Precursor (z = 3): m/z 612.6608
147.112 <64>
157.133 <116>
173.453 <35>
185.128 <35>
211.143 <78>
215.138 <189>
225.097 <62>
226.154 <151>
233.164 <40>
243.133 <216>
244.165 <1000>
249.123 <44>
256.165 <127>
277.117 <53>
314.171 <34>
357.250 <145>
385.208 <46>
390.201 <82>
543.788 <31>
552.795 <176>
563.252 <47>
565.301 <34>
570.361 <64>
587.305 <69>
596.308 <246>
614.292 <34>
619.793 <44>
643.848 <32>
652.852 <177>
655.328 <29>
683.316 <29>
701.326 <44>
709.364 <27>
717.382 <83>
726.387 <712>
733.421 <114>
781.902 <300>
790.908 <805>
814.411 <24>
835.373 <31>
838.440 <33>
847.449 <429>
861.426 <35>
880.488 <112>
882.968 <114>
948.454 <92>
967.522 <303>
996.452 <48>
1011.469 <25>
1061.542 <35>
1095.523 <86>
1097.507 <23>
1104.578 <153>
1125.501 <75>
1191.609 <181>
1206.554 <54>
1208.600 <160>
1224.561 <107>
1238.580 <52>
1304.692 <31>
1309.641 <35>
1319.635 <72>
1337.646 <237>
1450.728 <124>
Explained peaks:
y1: 147.112
int. AI-CO: 157.133
int. AI: 185.128
int. LP: 211.143
int. IE-CO: 215.138
int. SH: 225.097
y2-H2O: 226.154
int. IE: 243.133
y2: 244.165
int. EF-CO: 249.123
b3: 256.165
int. EF: 277.117
int. AIE: 314.171
y3: 357.250
b4: 385.208
int. IEF: 390.201
y9-H2O++: 543.788
y9++: 552.795
y14+++: 565.301
y5: 570.361
y10-H2O++: 587.305
y10++: 596.308
y11-H2O++: 643.848
y11++: 652.852
y12-H2O++: 717.382
y12++: 726.387
y6: 733.421
y13-H2O++: 781.902
y13++: 790.908
y14-H2O++: 838.440
y14++: 847.449
y7: 880.488
y15++: 882.968
y8: 967.522
y9: 1104.578
y10: 1191.609
y11: 1304.692
Putative peptide: AAIEFLSHSFYNVLPK
Confidence: almost certain
Mods: none
Share of listed intensity explained: 80%
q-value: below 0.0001
Order not shown by the fragments: N12-V13

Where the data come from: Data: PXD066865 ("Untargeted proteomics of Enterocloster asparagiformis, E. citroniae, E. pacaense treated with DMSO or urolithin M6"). Recorded for this sample: material: cell lysate; treatment: vehicle (DMSO); time: 4 h. The protease here was trypsin. Run on Orbitrap Fusion.